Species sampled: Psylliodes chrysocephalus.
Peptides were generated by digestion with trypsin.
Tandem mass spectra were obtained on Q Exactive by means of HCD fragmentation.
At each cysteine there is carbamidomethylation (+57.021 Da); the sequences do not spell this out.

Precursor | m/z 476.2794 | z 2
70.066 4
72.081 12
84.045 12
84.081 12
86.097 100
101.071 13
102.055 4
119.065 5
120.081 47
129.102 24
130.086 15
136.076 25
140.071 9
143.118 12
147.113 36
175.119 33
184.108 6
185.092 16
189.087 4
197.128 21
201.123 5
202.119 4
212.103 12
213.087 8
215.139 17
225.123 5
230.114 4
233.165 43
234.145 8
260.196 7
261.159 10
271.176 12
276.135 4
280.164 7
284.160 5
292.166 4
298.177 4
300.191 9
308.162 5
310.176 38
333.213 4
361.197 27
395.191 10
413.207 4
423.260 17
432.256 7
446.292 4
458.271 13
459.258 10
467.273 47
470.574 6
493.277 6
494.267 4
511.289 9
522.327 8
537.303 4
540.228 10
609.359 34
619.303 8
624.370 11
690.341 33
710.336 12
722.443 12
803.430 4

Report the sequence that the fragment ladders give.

The precursor at m/z 476.2794 with charge 2+ has a neutral mass of 950.544 Da.

y fragments, read from the C-terminus, starting with one water and one proton (19.018):
y1 147.113: +128.095 = K
y2 310.176: +163.063 = Y
y3 423.260: +113.084 = L/I
y4 522.327: +99.067 = V
y5 609.359: +87.032 = S
y6 722.443: +113.084 = L/I
What remains between the final y ion and the whole peptide (MH+)? 229.11 = a mass that would fit Q + T

These singly charged ions give only part of the sequence: (229.11 Da)LSVLYK. Mass does not tell L from I, so L stands for either.

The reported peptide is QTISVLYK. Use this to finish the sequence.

QT accounts for the 229.11 gap (calc. 229.106).
Calculated mass 950.544 Da; observed 950.544 Da.

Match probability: 99%
Fragment matches:
86.097 L/I immonium
467.273 parent-H2O++
310.176 y2+
147.113 y1+
609.359 y5+
136.076 Y immonium
129.102 y1-H2O+
197.128 internal-TI-H2O
423.260 y3+
215.139 internal-TI
130.086 y1-NH3+
101.071 a1+
722.443 y6+
212.103 b2-H2O+
72.081 V immonium
84.045 Q-NH3 immonium
84.081 K-NH3 immonium
624.370 b6-H2O+
300.191 internal-ISV
511.289 b5-H2O+
213.087 b2-NH3+
522.327 y4+
201.123 internal-IS
292.166 y2-H2O+
413.207 b4-NH3+
202.119 a2+
230.114 b2+